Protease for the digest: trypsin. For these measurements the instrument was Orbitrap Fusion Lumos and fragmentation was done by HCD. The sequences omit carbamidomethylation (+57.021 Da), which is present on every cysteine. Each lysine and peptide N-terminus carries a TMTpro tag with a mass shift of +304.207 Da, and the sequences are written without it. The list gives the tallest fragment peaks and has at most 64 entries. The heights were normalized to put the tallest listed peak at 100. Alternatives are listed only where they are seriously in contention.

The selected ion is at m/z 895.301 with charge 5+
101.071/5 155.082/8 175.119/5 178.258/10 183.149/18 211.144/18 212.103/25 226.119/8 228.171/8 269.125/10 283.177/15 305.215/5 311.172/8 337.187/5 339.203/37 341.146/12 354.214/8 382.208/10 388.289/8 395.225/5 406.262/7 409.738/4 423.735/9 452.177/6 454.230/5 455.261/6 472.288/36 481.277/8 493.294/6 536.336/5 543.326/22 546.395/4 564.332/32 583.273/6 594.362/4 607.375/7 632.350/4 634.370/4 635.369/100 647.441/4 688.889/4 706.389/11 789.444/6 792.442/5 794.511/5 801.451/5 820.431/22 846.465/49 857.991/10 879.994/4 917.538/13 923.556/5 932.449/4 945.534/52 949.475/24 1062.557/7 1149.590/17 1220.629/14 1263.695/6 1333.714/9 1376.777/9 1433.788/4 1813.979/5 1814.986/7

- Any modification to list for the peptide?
  No, nothing to report.

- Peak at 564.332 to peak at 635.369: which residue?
  The residue matching the gap of 71.037 is alanine (A), residue mass 71.037.

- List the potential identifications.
  TSAAPGGVPLQPQDLEFTKLPNGLVIASLENYAPLSR
Est. probability: 0.99
Other possibilities: none

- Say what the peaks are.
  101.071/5[imm(Q)] 155.082/8[internal PG] 175.119/5[y1] 178.258/10[unknown] 183.149/18[internal PL-CO] 211.144/18[internal PL] 212.103/25[internal PN] 226.119/8[internal QP] 228.171/8[unknown] 269.125/10[internal PNG] 283.177/15[unknown] 305.215/5[whole tag] 311.172/8[internal PGGV] 337.187/5[unknown] 339.203/37[internal PLQ] 341.146/12[internal PQD] 354.214/8[unknown] 382.208/10[internal LPNG] 388.289/8[unknown] 395.225/5[unknown] 406.262/7[b1] 409.738/4[unknown] 423.735/9[unknown] 452.177/6[unknown] 454.230/5[internal PQDL] 455.261/6[y4-NH3] 472.288/36[y4] 481.277/8[internal PNGLV] 493.294/6[b2] 536.336/5[a3] 543.326/22[y5] 546.395/4[internal KL] 564.332/32[b3] 583.273/6[internal PQDLE] 594.362/4[internal PNGLVI] 607.375/7[a4] 632.350/4[unknown] 634.370/4[unknown] 635.369/100[b4] 647.441/4[internal TKL] 688.889/4[unknown] 706.389/11[y6] 789.444/6[b6] 792.442/5[unknown] 794.511/5[internal FTKL] 801.451/5[unknown] 820.431/22[y7] 846.465/49[b7] 857.991/10[unknown] 879.994/4[unknown] 917.538/13[a8] 923.556/5[unknown] 932.449/4[y8-NH3] 945.534/52[b8] 949.475/24[y8] 1062.557/7[y9] 1149.590/17[y10] 1220.629/14[y11] 1263.695/6[unknown] 1333.714/9[y12] 1376.777/9[unknown] 1433.788/4[unknown] 1813.979/5[y17] 1814.986/7[y17 iso1]

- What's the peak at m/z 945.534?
  That peak, m/z 945.534, is b8: the first 8 residues (TSAAPGGV), charge 1+.

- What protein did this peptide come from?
  Cytochrome b-c1 complex subunit 2, mitochondrial (Uqcrc2, Q9DB77), residues 24 to 60.